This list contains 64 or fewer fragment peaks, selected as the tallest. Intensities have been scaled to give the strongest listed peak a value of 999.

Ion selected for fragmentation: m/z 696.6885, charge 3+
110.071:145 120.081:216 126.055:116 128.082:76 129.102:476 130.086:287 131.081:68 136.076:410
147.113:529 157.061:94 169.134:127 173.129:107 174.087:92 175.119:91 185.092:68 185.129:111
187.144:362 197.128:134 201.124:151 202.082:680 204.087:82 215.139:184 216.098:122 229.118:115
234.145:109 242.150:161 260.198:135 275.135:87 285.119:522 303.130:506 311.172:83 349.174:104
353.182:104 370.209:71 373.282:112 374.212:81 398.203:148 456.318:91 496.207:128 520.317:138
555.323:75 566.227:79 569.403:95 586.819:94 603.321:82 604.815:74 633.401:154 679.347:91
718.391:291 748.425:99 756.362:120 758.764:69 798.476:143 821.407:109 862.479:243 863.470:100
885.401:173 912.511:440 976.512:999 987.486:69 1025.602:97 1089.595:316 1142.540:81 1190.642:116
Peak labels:
147.113  y1 +K
234.145  y2 +S
349.174  y3 +D
496.207  y4 +M[+15.9949]
756.362  y6 +FI
885.401  y7 +E
1142.540  y10 +GTV
555.323  b6
718.391  b7 +Y
129.102  y1-18
130.086  y1-17
821.407  y7-64
120.081  immonium F
136.076  immonium Y
Potential peptides:
* AAKAVNYVGAGTVEFIM[+15.9949]DSK isolated at M+1 | 0.90
Modifications: oxidation on M17; Calculated monoisotopic mass: 2086.0405 Da; Species: Homo sapiens; Order not shown by the fragments: A1-N6, V8-A10, G11-V13, F15-I16

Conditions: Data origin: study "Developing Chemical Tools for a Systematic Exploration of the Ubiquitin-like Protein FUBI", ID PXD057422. The sample material stems from Homo sapiens. Sample conditions: strain: HEK293T; material: cell lysate pulldown; extract: neutravidin affinity pulldown. Cleavage enzyme: trypsin. The experiment used Orbitrap Exploris 480 as its mass spectrometer. Where isotope peaks gave a fragment's charge, it was converted to its singly charged m/z.